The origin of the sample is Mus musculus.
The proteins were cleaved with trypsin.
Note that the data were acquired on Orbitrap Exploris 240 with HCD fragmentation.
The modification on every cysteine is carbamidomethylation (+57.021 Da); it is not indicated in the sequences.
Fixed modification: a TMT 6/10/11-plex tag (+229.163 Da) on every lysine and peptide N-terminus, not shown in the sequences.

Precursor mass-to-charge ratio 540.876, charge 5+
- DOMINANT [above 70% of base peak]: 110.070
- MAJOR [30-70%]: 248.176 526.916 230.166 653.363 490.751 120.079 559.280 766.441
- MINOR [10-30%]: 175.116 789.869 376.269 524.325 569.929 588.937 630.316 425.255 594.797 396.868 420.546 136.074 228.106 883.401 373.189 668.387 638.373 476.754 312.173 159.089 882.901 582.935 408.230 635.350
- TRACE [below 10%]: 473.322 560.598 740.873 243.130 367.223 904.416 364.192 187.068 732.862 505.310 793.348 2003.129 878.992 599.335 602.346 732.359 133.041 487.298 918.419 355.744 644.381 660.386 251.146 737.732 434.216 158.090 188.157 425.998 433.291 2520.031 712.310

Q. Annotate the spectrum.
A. y1 +R 175.116, y2 +H 312.173, y3 +L 425.255, y4 +V 524.325, y5 +E 653.363, y6 +I 766.441, b7 2+ 490.751, b8 2+ +H 559.280, b8 3+ 373.189, b9 2+ +A 594.797, b9 3+ 396.868, b10 2+ +A 630.316, b10 3+ 420.546, b12 2+ +FG 732.359, b13 2+ +D 789.869, b13 3+ 526.916, b14 3+ +E 569.929, b15 2+ +G 882.901, b15 3+ 588.937, b16 2+ +A 918.419, y1-NH3 158.090, y3-NH3 408.230, y5-H2O 635.350, int EG 187.068, int IE 243.130, int LH 251.146, immonium H 110.070, immonium F 120.079, intact tag 230.166, b12 2+ iso1 732.862, b15 2+ iso1 883.401

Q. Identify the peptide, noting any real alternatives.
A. DGDRAVHHAAFGDEGAVIEVLHR
P(correct): 99%
Runners-up: none

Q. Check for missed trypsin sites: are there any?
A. 1, after R4.

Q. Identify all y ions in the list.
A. y1, y2, y3, y4, y5 and y6.

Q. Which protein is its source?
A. E3 ubiquitin-protein ligase MIB1 (Mib1, Q80SY4), residues 496 to 518.